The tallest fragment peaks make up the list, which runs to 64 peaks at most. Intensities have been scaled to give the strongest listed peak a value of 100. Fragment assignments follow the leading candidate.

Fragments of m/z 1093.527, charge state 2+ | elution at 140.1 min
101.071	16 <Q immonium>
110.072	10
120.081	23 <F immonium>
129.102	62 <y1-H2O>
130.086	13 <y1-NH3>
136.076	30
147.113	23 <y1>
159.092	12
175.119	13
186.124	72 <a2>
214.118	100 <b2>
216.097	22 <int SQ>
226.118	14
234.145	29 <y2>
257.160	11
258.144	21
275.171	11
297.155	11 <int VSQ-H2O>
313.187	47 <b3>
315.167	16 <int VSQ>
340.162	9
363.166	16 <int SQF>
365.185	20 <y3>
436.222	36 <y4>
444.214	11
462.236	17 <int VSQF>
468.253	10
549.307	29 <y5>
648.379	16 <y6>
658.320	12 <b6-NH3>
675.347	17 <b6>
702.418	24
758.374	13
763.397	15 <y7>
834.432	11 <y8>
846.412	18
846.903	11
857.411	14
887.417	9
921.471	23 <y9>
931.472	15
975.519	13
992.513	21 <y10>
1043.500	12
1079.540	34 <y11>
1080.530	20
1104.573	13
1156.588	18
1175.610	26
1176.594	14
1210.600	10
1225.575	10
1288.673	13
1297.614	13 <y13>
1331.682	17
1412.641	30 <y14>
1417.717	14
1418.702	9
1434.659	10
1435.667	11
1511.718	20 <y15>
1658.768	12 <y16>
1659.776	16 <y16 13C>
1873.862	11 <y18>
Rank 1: NVVSQFVS[Formyl]SMSASADVLAMSK
Match probability: 0.85
Alternative assignments: something unlisted, 0.15
Modified residues: formylation on S8 | Molecular formula: C92H152N24O33S2 | Matched intensity: 63% | Cleavages seen: 17 of 20 | Organism: Mus musculus | Neutral mass: 2185.039 Da | Order taken from the database: N1-V2, S4-Q5, S9-M10

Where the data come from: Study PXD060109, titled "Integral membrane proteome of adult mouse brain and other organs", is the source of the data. Material from Mus musculus was analysed. Conditions of this sample: genotype: wild type; material: heart; extract: integral membrane fraction (carbonate-extracted); time: adult. The protein sample was treated with trypsin for digestion.